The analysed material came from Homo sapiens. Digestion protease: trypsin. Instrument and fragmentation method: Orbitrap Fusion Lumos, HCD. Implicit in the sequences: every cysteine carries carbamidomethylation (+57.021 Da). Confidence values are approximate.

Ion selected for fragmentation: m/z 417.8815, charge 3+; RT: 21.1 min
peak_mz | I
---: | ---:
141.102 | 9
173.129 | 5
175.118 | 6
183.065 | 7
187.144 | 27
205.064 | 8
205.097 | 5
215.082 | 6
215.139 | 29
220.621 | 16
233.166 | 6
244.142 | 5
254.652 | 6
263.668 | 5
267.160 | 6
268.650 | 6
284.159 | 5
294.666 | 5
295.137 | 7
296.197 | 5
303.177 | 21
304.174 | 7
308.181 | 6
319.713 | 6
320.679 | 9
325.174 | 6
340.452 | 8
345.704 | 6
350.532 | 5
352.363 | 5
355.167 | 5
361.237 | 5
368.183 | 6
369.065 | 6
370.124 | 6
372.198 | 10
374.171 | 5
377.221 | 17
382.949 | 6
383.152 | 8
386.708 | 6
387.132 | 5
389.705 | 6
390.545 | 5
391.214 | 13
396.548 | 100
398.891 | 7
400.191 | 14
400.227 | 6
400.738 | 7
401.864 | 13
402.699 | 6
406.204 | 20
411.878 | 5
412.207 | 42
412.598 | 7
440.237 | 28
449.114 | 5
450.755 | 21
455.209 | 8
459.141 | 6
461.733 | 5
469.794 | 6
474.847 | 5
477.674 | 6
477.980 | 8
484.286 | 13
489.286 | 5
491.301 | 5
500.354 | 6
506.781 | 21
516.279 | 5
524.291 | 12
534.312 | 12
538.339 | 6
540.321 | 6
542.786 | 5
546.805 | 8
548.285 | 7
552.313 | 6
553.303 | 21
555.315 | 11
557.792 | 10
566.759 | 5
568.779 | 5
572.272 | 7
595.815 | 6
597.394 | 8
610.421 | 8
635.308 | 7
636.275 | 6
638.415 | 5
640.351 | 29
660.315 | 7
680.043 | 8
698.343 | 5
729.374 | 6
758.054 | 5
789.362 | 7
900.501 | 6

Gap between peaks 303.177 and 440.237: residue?
A difference of 137.060 is observed; it matches histidine (H), residue mass 137.059.

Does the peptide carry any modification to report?
Yes, namely oxidation on M1.

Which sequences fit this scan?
{"M[+15.9949]GFFLSLHQR": 0.99}

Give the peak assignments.
175.118  y(1)
303.177  y(2)
440.237  y(3)
220.621  y(3)++
640.351  y(5)
320.679  y(5)++
377.221  y(6)++
900.501  y(7)
450.755  y(7)++
524.291  y(8)++
205.064  b(2)
268.650  y(4)-NH3++
548.285  b(5)-CH4SO
396.548  parent-CH4SO+++
411.878  parent-H2O+++
412.207  parent-NH3+++

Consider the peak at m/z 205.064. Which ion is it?
Assignment for m/z 205.064: b(2), i.e. the first 2 residues (MG), charge 1+.

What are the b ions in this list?
b2.

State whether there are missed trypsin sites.
Zero missed sites.

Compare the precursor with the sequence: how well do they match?
Taking 417.8816 as the calculated m/z, the error equals -0.3 ppm.